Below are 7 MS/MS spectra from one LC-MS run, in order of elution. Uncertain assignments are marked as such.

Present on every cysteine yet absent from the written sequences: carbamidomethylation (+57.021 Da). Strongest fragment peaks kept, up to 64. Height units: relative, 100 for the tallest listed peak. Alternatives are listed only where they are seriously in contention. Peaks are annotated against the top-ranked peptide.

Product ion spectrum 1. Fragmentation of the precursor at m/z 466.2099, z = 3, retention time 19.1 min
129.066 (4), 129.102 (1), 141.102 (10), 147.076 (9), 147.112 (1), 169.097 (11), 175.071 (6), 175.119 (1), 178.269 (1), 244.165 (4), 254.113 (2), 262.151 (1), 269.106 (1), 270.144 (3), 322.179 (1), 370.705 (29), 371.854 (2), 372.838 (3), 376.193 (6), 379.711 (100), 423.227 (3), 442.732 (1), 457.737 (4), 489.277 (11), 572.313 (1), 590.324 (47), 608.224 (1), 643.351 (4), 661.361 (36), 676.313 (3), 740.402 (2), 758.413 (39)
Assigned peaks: 147.112 is y1; 244.165 is y2; 676.313 is y6; 269.106 is b2; 608.224 is b5; 129.102 is y1-H2O
Possible sequences:
* MHDSHLSSEEPK (confidence 0.90)
Modified residues: none
Calculated mass: 1395.6089 Da
Share of listed intensity explained: 3%

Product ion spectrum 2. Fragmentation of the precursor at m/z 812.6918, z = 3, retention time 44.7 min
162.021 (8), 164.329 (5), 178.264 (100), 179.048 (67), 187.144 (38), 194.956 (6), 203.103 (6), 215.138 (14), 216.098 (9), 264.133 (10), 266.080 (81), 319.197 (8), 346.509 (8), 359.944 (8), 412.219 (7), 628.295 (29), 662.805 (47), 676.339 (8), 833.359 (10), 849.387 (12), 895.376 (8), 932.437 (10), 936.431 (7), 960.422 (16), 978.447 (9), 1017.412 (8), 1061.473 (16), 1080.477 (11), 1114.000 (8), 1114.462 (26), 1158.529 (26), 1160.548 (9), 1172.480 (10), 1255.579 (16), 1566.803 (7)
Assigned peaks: 179.048 is y1; 266.080 is y2; 1017.412 is y9; 1114.462 is y10; 215.138 is b2; 412.219 is b4-H2O; 1160.548 is b12-H2O; 187.144 is a2; 216.098 is internal SQ
Possible sequences:
* TLSQSSESGTLSSGPPGHTMEVSC (confidence 0.90)
Modified residues: only the fixed ones
Calculated mass: 2435.0581 Da
Share of listed intensity explained: 39%

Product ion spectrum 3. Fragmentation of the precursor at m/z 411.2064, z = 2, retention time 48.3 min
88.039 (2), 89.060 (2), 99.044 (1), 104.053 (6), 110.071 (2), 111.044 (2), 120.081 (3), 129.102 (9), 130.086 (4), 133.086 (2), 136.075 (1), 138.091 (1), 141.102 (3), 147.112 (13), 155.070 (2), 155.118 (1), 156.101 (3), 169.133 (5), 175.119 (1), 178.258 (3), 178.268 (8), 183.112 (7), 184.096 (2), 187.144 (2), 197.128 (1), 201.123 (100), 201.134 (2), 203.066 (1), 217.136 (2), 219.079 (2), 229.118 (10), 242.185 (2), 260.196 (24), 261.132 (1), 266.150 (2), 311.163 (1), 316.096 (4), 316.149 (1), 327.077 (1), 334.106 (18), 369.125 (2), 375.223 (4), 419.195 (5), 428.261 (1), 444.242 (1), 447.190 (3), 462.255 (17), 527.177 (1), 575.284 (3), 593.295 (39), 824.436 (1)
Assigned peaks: 147.112 is y1; 260.196 is y2; 375.223 is y3; 462.255 is y4; 593.295 is y5; 229.118 is b2; 447.190 is b4; 129.102 is y1-H2O; 130.086 is y1-NH3; 242.185 is y2-H2O; 444.242 is y4-H2O; 575.284 is y5-H2O; 88.039 is a1; 201.123 is a2; 419.195 is a4; 203.066 is internal SD; 219.079 is internal MS; 316.096 is internal MSD-H2O; 316.149 is internal SDL; 334.106 is internal MSD; 104.053 is immonium M
Possible sequences:
* DLMSDLK (confidence 0.99)
Modified residues: none
Calculated mass: 820.4001 Da
Share of listed intensity explained: 80%

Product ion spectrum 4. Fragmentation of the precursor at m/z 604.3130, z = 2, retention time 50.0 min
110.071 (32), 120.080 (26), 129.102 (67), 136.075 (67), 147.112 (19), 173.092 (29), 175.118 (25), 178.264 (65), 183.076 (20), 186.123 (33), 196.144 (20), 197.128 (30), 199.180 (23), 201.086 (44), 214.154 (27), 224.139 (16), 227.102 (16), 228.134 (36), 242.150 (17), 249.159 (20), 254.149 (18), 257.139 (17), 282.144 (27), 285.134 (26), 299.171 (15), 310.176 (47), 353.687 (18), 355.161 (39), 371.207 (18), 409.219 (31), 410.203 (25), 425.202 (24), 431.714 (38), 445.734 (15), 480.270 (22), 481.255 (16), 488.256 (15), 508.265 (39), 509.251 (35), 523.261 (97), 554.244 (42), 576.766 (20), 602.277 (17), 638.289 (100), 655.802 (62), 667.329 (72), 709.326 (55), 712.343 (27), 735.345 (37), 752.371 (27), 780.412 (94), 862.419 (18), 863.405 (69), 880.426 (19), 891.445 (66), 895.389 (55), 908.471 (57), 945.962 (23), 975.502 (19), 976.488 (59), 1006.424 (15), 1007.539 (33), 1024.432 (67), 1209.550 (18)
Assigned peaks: 147.112 is y1; 310.176 is y2; 425.202 is y3; 554.244 is y4; 667.329 is y5; 780.412 is y6; 908.471 is y7; 1007.539 is y8; 201.086 is b2; 129.102 is y1-H2O; 891.445 is y7-NH3; 445.734 is y7-H2O 2+; 183.076 is b2-H2O; 282.144 is b3-H2O; 410.203 is b4-H2O; 173.092 is a2; 299.171 is internal AVQ; 136.075 is immonium Y
Possible sequences:
* EAVQLLEDYK (confidence 0.99)
Modified residues: none
Calculated mass: 1206.6132 Da
Share of listed intensity explained: 33%

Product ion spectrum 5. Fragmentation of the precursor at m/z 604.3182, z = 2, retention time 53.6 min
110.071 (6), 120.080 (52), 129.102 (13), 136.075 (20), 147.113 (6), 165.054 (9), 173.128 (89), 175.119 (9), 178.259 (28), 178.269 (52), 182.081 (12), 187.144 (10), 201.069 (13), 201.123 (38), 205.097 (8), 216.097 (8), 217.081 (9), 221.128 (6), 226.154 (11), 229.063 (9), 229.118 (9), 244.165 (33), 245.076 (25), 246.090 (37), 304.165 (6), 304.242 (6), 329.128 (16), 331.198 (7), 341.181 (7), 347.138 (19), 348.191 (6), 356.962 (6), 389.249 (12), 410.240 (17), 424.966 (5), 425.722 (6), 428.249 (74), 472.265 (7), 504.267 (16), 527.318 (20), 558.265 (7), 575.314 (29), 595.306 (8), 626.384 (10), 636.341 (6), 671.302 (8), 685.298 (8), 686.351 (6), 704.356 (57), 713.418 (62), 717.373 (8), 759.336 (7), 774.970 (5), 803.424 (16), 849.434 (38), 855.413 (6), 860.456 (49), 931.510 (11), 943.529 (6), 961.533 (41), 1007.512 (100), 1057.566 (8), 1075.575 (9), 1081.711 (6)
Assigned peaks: 175.119 is y1; 389.249 is y3; 575.314 is y5; 803.424 is y7; 1007.512 is y9; 201.123 is b2; 348.191 is b3; 704.356 is b7; 686.351 is b7-H2O; 173.128 is a2; 304.165 is internal VFG; 120.080 is immonium F
Possible sequences:
* TVFGVEADLTR (confidence 0.99)
Modified residues: none
Calculated mass: 1206.6245 Da
Share of listed intensity explained: 33%

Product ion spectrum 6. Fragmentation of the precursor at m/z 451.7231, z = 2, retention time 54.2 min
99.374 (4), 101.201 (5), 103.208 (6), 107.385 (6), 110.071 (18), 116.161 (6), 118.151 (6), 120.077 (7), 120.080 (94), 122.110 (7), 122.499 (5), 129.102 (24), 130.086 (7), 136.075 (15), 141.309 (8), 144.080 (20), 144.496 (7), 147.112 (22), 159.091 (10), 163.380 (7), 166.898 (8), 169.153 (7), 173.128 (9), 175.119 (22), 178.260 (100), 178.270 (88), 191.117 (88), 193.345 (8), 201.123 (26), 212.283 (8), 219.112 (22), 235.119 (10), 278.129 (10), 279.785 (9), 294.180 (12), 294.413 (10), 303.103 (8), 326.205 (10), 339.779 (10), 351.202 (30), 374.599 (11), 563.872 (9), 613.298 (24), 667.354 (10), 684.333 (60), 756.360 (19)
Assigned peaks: 147.112 is y1; 294.180 is y2; 351.202 is y3; 613.298 is y5; 684.333 is y6; 219.112 is b2; 129.102 is y1-H2O; 130.086 is y1-NH3; 191.117 is a2; 120.080 is immonium F
Possible sequences:
* AFAFDGFK (confidence 0.99)
Modified residues: none
Calculated mass: 901.4334 Da
Share of listed intensity explained: 42%

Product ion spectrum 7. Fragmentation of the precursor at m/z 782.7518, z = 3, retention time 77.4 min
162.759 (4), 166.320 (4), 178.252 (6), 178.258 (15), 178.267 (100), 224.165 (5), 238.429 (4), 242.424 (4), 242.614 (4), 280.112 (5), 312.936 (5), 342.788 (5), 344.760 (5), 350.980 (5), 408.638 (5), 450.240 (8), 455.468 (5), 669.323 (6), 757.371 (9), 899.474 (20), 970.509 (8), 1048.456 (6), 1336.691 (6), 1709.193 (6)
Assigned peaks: 899.474 is y7; 450.240 is y7 2+; 970.509 is y8
Possible sequences:
* IVPGGVVTDPEALQAPNVDWIR (confidence 0.60)

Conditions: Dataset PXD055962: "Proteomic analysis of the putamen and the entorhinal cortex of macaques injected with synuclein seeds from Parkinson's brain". Baboons were injected in the striatum with small or large alpha-synuclein proteopathic seeds purified from Parkinson's disease brains to study prion-like spreading in primates. Proteomics of the putamen (local) and entorhinal cortex (distant) was performed to assess temporal and spatial responses to seed injection. Experimental condition: organism: Papio (baboon). Digestion enzyme: trypsin. Fragmentation: HCD; instrument: Orbitrap Fusion Lumos.